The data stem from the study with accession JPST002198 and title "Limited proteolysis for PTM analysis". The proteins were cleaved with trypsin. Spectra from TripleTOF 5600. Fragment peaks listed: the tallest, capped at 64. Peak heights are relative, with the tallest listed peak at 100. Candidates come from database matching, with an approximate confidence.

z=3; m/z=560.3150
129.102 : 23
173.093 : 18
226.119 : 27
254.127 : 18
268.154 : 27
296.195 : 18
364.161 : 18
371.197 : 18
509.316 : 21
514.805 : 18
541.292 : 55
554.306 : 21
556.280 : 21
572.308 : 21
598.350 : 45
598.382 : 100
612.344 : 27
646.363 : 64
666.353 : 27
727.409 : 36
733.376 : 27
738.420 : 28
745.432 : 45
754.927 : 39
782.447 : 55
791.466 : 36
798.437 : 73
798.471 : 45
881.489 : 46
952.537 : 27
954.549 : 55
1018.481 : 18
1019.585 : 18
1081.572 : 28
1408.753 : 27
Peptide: NRVNQLGVAEPVVQR
How sure: 90%
PTMs: none
Chemical formula: C71H123N25O22
Precursor mass error: -2.5 ppm
Explained intensity: 41%
Bond coverage: 5 of 14
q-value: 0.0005
Species: Escherichia coli
Measured neutral mass: 1677.923 Da
Residues the ladder does not order: N1-N4, Q5-L6, G7-V8, P11-R15
Peaks accounted for: {"727.409": "y6", "798.437": "y7", "954.549": "y9", "598.350": "y11(2+)", "881.489": "b8", "952.537": "b9", "1081.572": "b10", "541.292": "b10(2+)", "646.363": "y12-H2O(2+)", "254.127": "b2-NH3", "554.306": "prec-H2O(3+)", "296.195": "internal-PVV"}